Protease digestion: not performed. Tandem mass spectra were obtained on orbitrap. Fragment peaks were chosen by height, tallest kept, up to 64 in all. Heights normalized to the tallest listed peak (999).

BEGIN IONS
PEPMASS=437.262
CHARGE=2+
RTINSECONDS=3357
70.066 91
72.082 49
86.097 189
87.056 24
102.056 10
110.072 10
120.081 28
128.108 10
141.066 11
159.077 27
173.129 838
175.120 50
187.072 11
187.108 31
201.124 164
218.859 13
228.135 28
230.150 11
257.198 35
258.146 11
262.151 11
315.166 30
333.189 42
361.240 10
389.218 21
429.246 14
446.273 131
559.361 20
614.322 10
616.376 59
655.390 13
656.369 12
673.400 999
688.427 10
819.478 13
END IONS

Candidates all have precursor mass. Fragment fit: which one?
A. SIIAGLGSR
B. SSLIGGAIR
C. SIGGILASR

C fits best.

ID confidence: very strong, 99%
What each peak is: 86.10 = Imm-L/I; 141.07 = internal AS-H2O; 159.08 = internal AS; 173.13 = a(2)+; 175.12 = y(1)+; 201.12 = b(2)+; 228.14 = internal IGG; 230.15 = a(3)+; 258.15 = b(3)+; 262.15 = y(2)+; 315.17 = b(4)+; 333.19 = y(3)+; 429.25 = y(4)-NH3+; 446.27 = y(4)+; 559.36 = y(5)+; 616.38 = y(6)+; 655.39 = y(7)-H2O+; 656.37 = y(7)-NH3+; 673.40 = y(7)+